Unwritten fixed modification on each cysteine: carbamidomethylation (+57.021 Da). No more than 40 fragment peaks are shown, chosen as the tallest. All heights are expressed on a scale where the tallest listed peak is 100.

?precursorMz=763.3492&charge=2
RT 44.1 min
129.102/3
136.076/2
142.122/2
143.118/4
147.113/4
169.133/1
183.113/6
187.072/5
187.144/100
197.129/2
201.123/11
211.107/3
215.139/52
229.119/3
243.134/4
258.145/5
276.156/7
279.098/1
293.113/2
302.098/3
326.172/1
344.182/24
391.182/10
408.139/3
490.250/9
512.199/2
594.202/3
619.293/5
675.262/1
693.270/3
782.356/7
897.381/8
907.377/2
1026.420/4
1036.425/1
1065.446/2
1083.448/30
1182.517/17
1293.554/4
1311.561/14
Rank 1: TLEVGEDYEVDEK
Reliability: confident, 99%
PTMs: none
Mass error: +0.5 ppm
Bonds covered: 11 of 12
Order taken from the database: T1-L2
Assigned peaks: 187.14 a2; 215.14 b2; 1083.45 y9; 344.18 b3; 1182.52 y10; 1311.56 y11; 201.12 internal EV-CO; 391.18 y3; 490.25 y4; 897.38 y7; 782.36 y6; 276.16 y2; 258.15 y2-H2O; 187.07 internal GE; 619.29 y5; 1293.55 y11-H2O; 1026.42 y8; 243.13 internal LE; 147.11 y1; 302.10 internal GED; 408.14 internal EDY; 129.10 y1-H2O; 229.12 internal EV; 211.11 internal EV-H2O; 293.11 internal YE; 197.13 b2-H2O; 136.08 immonium Y; 1065.45 y9-H2O; 326.17 b3-H2O; 279.10 internal DY

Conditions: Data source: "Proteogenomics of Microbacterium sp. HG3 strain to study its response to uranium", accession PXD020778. The biological material was derived from Microbacterium sp. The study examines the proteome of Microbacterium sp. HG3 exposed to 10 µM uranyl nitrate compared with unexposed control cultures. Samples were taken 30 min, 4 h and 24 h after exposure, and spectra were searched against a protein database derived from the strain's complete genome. Sample details: strain: HG3. enzyme=trypsin. Measurements were performed with Q Exactive HF as the instrument.